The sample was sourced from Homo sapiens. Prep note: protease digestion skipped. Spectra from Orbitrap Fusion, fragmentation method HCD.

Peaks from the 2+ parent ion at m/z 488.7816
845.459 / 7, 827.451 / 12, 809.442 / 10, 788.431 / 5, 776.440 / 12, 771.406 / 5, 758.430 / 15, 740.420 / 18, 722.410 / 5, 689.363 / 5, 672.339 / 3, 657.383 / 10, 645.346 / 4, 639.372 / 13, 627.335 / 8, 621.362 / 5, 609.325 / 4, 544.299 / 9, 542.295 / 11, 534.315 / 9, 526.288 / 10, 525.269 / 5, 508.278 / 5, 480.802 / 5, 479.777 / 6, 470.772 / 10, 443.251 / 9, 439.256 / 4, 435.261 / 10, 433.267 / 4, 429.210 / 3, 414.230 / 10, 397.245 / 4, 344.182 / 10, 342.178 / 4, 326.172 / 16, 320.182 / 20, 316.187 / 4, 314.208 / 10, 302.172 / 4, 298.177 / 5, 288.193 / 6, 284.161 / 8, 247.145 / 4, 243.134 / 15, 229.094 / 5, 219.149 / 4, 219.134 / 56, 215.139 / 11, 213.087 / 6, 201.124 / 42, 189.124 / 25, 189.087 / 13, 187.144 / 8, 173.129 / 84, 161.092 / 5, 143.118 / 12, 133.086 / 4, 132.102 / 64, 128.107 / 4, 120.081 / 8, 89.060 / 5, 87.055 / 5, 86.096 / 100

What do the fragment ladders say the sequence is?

The neutral mass is 975.549 Da for the 2+ precursor at m/z 488.7816.

y-ion ladder, read starting at the C-terminus, from H2O plus a proton (19.018):
y1 132.102: +113.084 = L/I
y2 219.134: +87.032 = S
y3 320.182: +101.048 = T
y4 433.267: +113.085 = L/I
y5 534.315: +101.048 = T
y7 776.440: +242.125 = a gap that could be E + L/I, or K + N
The gap from the last y ion to the whole peptide (MH+) is 200.12, which corresponds to a gap that could be L/I + S, or T + V

b ladder, starting at 1.007 for a proton, read from the N-terminus:
b2 201.124: +200.117 = a gap that could be L/I + S, or T + V
b3 314.208: +113.084 = L/I
b4 443.251: +129.043 = E
b5 544.299: +101.048 = T
b6 657.383: +113.084 = L/I
b7 758.430: +101.047 = T
b8 845.459: +87.029 = S
Going from the last b ion to the whole peptide (MH+ minus water): 113.09 = L/I

From these steps alone: <200.117>LETLTSL. Read L as L or I.

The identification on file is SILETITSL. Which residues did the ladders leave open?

SI weighs 200.116, for the gap of 200.117.
Peptide mass: 975.549 Da (calculated).

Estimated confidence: firm
Marked peaks:
m/z 86.096: imm. L/I
m/z 132.102: y1
m/z 161.092: internal TS-CO
m/z 173.129: a2
m/z 187.144: internal TI-CO
m/z 189.087: internal TS
m/z 201.124: b2
m/z 215.139: internal TI
m/z 219.134: y2
m/z 243.134: internal LE
m/z 298.177: internal TIT-H2O
m/z 302.172: y3-H2O
m/z 314.208: b3
m/z 316.187: internal TIT
m/z 320.182: y3
m/z 326.172: internal LET-H2O
m/z 344.182: internal LET
m/z 433.267: y4
m/z 443.251: b4
m/z 479.777: prec-H2O 2+
m/z 526.288: b5-H2O
m/z 534.315: y5
m/z 544.299: b5
m/z 639.372: b6-H2O
m/z 645.346: y6-H2O
m/z 657.383: b6
m/z 740.420: b7-H2O
m/z 758.430: b7
m/z 776.440: y7
m/z 827.451: b8-H2O
m/z 845.459: b8